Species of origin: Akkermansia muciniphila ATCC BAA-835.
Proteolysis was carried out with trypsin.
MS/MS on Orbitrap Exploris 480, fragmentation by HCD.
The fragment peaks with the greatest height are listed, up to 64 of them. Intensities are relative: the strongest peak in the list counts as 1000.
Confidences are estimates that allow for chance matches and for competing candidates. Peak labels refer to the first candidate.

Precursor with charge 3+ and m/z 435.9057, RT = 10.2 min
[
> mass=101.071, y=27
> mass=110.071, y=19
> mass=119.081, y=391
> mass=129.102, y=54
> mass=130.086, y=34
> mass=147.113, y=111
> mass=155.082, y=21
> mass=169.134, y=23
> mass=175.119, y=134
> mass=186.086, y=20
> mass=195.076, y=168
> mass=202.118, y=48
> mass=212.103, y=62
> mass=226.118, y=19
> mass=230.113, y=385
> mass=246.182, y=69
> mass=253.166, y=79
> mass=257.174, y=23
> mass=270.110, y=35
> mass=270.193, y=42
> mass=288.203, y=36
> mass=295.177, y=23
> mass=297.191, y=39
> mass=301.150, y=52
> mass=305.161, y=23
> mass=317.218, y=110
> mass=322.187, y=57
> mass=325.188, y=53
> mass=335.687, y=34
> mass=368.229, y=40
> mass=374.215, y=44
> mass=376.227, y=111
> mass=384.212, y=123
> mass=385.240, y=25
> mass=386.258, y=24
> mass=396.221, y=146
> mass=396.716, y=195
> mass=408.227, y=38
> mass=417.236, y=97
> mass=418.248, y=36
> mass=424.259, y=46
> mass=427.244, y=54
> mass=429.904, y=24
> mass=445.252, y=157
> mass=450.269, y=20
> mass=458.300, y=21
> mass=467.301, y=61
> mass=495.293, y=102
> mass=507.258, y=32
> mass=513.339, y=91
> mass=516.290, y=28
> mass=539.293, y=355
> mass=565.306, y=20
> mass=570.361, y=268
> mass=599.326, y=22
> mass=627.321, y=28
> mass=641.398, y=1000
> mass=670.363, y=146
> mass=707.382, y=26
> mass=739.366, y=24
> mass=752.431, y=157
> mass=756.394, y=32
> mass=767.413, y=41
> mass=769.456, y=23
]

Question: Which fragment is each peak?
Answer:
175.119 → y1 +R
374.215 → y3 +QA
445.252 → y4 +A
516.290 → y5 +A
599.326 → y6 +T(-18.01)
670.363 → y7 +A
335.687 → y7²⁺
767.413 → y8 +P
384.212 → y8²⁺
270.193 → b2 +LR
539.293 → b5 +PGD
707.382 → b7 +PA
427.244 → y4-H2O
253.166 → b2-NH3
429.904 → prec-H2O³⁺
226.118 → internal-AT(-18.01)A
270.110 → internal-PGD
101.071 → immonium Q

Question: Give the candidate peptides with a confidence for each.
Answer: LRPGDPAT(-18.01)AAQAR (fairly high)

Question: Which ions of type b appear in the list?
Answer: b2, b5 and b7.

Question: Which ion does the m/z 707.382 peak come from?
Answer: m/z 707.382 is identified as b7, representing the first 7 residues (LRPGDPA), charge 1+.